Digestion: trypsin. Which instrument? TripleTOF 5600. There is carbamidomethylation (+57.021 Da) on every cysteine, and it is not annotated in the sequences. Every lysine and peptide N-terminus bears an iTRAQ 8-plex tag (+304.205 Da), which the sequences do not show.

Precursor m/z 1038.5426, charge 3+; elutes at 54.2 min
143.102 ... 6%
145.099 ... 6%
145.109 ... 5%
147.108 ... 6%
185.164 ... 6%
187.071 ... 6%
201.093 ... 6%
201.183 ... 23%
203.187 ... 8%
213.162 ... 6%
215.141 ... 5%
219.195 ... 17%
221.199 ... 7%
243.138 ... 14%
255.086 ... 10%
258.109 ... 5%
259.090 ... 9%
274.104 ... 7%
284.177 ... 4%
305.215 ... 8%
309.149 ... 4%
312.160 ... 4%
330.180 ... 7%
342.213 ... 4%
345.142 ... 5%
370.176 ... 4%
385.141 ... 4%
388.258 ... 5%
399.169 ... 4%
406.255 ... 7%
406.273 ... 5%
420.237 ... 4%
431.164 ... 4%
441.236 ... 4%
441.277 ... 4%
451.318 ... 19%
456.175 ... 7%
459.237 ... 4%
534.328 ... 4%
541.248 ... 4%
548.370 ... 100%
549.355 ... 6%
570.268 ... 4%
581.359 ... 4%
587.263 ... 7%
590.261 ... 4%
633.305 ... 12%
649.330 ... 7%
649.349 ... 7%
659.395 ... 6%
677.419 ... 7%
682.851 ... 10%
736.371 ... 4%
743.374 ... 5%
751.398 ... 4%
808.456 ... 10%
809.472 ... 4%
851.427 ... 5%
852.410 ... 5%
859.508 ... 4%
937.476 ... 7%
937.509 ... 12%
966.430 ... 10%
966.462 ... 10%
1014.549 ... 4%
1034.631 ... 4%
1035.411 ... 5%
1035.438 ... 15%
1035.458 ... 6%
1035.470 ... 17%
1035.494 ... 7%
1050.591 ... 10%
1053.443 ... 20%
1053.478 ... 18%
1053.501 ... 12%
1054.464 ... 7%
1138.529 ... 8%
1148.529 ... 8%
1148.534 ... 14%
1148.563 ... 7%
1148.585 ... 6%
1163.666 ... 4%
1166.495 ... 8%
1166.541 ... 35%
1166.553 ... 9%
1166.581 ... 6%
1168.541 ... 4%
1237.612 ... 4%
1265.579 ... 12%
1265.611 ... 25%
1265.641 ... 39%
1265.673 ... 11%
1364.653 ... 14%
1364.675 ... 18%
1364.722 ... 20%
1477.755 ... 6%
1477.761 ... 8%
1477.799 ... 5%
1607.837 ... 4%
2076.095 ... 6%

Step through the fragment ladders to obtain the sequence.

A neutral mass of 3112.606 Da follows from the precursor at m/z 1038.5426 with charge 3+.

y series, read from the C-terminus, beginning at water plus a proton (19.018):
y1 451.318: +432.300 = K(+304.21)
y2 548.370: +97.052 = P
y3 677.419: +129.049 = E
y4 808.456: +131.037 = M
y5 937.509: +129.053 = E
y6 1050.591: +113.082 = L/I
y7 1163.666: +113.075 = L/I
Going from the last y ion to the whole peptide (MH+): 1949.95 = an unread stretch

b ions in order from the N-terminus, measured from a proton (1.007):
b1 406.255: +405.248 = T with the terminal +304.21
b2 534.328: +128.073 = Q
b3 649.349: +115.021 = D
b4 736.371: +87.022 = S
b6 966.430: +230.059 = maybe D + D
b7 1053.478: +87.048 = S
b8 1166.553: +113.075 = L/I
b9 1265.611: +99.058 = V
b10 1364.675: +99.064 = V
b11 1477.761: +113.086 = L/I

Joining the ladders at b 1477.761 and y 1163.666: 473.19 = an unread stretch

Together the steps give TQDS[230.059]SLVVL[473.19]LLEMEPK, with each open stretch written as its mass. Each L may be isoleucine.

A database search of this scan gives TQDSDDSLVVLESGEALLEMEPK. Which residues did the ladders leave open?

230.059: DD, 230.054 by calculation
473.19: ESGEA, 473.176 by calculation
The whole peptide comes to 3112.595 Da, against 3112.606 measured.

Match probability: 99%
Labelled peaks: 258.11 internal GEA, 274.10 internal ESG, 305.22 whole tag, 345.14 internal SGEA, 406.26 b1, 451.32 y1, 534.33 b2, 548.37 y2, 649.35 b3, 659.40 y3-H2O, 677.42 y3, 736.37 b4, 808.46 y4, 937.51 y5, 966.43 b6, 1035.46 b7-H2O, 1050.59 y6, 1053.48 b7, 1148.53 b8-H2O, 1163.67 y7, 1166.55 b8, 1265.61 b9, 1364.68 b10, 1477.76 b11